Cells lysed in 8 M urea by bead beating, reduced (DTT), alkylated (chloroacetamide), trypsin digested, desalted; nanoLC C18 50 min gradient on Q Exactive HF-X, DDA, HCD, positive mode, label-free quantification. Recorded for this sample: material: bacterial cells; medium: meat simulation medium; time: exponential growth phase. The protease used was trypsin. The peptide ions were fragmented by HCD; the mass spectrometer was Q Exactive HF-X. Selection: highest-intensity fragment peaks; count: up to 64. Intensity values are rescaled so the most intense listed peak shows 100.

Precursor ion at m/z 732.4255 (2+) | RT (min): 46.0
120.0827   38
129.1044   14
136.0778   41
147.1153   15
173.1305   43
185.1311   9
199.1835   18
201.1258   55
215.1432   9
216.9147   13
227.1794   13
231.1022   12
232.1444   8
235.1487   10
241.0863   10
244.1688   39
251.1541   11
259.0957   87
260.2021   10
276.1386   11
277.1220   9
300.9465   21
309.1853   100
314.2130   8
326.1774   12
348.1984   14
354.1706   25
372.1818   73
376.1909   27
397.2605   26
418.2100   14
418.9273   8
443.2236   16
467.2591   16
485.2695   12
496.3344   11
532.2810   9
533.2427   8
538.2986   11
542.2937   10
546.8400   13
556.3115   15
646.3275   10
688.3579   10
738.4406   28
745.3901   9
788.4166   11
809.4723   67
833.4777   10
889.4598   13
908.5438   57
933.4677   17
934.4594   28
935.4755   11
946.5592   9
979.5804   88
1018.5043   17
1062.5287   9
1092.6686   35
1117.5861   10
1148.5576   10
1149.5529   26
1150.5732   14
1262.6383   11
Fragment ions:
147.12	y1 +K
260.20	y2 +L
397.26	y3 +H
496.33	y4 +V
738.44	y6 +NQ
809.47	y7 +A
908.54	y8 +V
979.58	y9 +A
1092.67	y10 +I
546.84	y10 2+
259.10	b2 +EE
372.18	b3 +I
485.27	b4 +I
556.31	b5 +A
129.10	y1-H2O
241.09	b2-H2O
354.17	b3-H2O
467.26	b4-H2O
538.30	b5-H2O
231.10	a2
ID: EEIIAVANQVHLK
ID confidence: 0.99
Formula: C65H110N18O20
Error: +15.1 ppm
Explained intensity: 44%
Source protein: Pitrilysin family protein (RAK27_06505, A0AAW9K1V1)
Stretches of unproven order: N8-Q9
Looks chimeric with: TVLSQGMVLDGEGR (2+, m/z 731.38): b2 201.13, y2 232.14, b3 314.21, y4 418.21, y5 533.24, y6 646.33, y7 745.39, y11 1148.56